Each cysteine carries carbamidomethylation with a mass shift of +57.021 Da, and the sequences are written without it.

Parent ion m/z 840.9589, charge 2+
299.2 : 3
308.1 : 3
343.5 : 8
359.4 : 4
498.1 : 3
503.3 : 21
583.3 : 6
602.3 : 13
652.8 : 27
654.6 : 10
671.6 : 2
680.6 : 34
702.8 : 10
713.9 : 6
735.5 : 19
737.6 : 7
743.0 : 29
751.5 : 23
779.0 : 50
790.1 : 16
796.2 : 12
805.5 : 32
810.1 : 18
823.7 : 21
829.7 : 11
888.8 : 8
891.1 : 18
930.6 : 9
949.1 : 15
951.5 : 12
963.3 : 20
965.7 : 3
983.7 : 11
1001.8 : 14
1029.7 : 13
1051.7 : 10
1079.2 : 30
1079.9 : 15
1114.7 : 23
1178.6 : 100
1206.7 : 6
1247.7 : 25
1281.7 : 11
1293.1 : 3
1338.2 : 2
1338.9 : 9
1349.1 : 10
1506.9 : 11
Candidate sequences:
- [+26.0157]-LLDAQLATGGLVCPAR (90%)
Modifications: an acetaldehyde adduct on the N-terminus
Theoretical neutral mass: 1679.9029 Da
Precursor error: +0.2 ppm
Intensity explained: 41%
Bond coverage: 8 of 15
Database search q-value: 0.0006
From protein: Epiplakin (EPPK1, P58107)
Residues the ladder does not order: L1-Q5, G9-L11, P14-A15
Ions assigned: y_3 (343.5), y_4 (503.3), y_5 (602.3), b_6 (680.6), b_7 (751.5), y_8 (829.7), y_9 (930.6), y_10-H2O (983.7), y_10 (1001.8), a_11 (1051.7), b_11 (1079.9), y_11 (1114.7), b_12 (1178.6), b_13 (1338.9), b_15 (1506.9)

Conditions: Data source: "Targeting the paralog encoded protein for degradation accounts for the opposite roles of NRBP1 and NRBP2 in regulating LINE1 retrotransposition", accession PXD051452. Organism: Homo sapiens. Sample conditions: strain: MCF-7; material: cells; extract: immunoprecipitate, in-gel trypsin digest. The proteins had been digested by trypsin. Fragments were measured at unit resolution, so match them within 0.5 m/z.